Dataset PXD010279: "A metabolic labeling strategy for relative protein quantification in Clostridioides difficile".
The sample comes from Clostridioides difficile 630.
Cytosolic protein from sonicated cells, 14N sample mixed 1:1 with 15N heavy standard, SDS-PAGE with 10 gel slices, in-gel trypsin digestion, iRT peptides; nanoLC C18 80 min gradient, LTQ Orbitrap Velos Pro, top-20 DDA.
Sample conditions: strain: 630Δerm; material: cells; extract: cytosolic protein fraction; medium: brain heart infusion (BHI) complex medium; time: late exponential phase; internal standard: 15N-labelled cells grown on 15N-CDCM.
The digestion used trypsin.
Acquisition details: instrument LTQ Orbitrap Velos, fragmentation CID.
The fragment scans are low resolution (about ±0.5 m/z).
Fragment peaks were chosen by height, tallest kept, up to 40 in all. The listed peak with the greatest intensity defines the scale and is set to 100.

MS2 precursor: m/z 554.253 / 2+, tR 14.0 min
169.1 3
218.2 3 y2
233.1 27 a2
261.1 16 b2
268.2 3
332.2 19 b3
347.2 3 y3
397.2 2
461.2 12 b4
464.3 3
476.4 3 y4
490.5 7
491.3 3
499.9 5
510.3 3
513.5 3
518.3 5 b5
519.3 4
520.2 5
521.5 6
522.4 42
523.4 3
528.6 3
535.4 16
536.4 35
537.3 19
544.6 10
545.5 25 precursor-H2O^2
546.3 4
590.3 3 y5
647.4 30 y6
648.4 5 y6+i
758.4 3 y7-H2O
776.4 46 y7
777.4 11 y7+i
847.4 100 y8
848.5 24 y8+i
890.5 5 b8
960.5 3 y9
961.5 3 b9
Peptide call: M(+15.99)IAEGNEEAK, 99%
Share of listed intensity explained: 66%
Protein: Probable butyrate kinase (buk2, Q181W4)
Residues: 261-270
Order taken from the database: none